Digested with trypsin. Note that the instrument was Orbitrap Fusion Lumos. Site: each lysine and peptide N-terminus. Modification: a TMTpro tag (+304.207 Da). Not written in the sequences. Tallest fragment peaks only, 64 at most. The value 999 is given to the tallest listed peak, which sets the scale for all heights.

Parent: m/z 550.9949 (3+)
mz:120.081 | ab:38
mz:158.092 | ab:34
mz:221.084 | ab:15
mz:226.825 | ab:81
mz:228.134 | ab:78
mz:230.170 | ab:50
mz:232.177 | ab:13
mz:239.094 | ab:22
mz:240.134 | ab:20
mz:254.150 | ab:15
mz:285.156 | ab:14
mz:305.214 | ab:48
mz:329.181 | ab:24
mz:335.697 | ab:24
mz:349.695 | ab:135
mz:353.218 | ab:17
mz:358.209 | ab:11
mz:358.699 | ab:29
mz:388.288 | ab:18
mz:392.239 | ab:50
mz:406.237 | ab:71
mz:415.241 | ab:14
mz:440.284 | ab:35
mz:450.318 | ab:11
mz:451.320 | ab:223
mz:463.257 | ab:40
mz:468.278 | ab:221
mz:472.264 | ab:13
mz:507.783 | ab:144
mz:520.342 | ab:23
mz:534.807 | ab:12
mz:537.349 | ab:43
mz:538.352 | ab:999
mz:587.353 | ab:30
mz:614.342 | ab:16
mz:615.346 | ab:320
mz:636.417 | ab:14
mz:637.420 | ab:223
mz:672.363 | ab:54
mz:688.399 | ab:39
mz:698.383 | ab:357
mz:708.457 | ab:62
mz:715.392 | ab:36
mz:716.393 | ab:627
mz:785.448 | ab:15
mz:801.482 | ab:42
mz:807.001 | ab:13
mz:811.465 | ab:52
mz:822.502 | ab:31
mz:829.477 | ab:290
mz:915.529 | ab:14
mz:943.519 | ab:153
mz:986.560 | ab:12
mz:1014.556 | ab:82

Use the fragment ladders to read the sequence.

Neutral precursor mass: 1649.963 Da, from m/z 550.9949 at charge 3+.

y fragments, read from the C-terminus, starting with one water and one proton (19.018):
y1 451.320: +432.302 = K(+304.21)
y2 538.352: +87.032 = S
y3 637.420: +99.068 = V
y4 708.457: +71.037 = A
y5 822.502: +114.045 = N
From the final y ion to the whole peptide (MH+): 828.47 = a gap (residues unknown)

b ladder as read from the N-terminus, with a proton (1.007) as the base:
b1 468.278: +467.271 = Y with the terminal +304.21
b2 615.346: +147.068 = F
b3 716.393: +101.047 = T
b4 829.477: +113.084 = L/I
b5 943.519: +114.042 = N
b6 1014.556: +71.037 = A
Difference between MH+ less water and the last b ion: 618.40 = a gap (residues unknown)

The peptide comes out as YFTLNAVSK, calculated mass 1649.964 Da. Caveat: nothing in these steps tells L from I.

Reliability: high
Fragment assignments: 120.081 -> F immonium | 228.134 -> LN internal | 285.156 -> NAV internal | 305.214 -> intact tag | 329.181 -> TLN internal | 440.284 -> a1 | 451.320 -> y1 | 468.278 -> b1 | 520.342 -> y2-H2O | 538.352 -> y2 | 587.353 -> a2 | 615.346 -> b2 | 637.420 -> y3 | 688.399 -> a3 | 698.383 -> b3-H2O | 708.457 -> y4 | 716.393 -> b3 | 801.482 -> a4 | 811.465 -> b4-H2O | 822.502 -> y5 | 829.477 -> b4 | 915.529 -> a5 | 943.519 -> b5 | 986.560 -> a6 | 1014.556 -> b6